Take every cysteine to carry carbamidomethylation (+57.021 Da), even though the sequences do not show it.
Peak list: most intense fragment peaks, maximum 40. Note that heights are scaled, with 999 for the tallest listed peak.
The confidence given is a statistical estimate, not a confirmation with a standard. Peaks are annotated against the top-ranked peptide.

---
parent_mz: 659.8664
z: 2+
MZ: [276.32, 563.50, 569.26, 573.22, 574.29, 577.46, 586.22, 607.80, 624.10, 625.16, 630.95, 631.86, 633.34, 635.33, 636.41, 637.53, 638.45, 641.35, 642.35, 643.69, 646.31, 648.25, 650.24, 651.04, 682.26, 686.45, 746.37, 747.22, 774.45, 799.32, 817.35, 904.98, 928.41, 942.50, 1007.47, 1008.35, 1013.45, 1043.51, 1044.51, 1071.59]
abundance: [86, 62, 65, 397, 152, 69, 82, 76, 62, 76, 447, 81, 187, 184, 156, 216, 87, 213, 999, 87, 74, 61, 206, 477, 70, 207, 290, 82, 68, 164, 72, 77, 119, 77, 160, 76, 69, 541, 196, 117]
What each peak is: 573.22: y5; 686.45: y6; 799.32: y7; 928.41: y8; 1043.51: y9; 586.22: y10++; 276.32: b2; 633.34: b5; 746.37: b6; 942.50: b8; 1071.59: b9; 577.46: y10-H2O++; 651.04: precursor-H2O++; 574.29: y5 isotope; 747.22: b6 isotope; 1044.51: y9 isotope
Sequence: FKDEIIPVETK
Confidence: 99%
Chemical formula: C61H99N13O19
Calculated monoisotopic mass: 1317.7180 Da
Precursor mass error: +0.2 ppm
Matched intensity: 46%
Bond coverage: 8 of 10

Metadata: organism=Ceratopteris richardii. Conditions of this sample: run type: fraction series; material: frond extract; extract: native extract, size exclusion chromatography. The proteins underwent trypsin digestion. Note that the instrument was Orbitrap Fusion. Fragment tolerance: 0.5 m/z.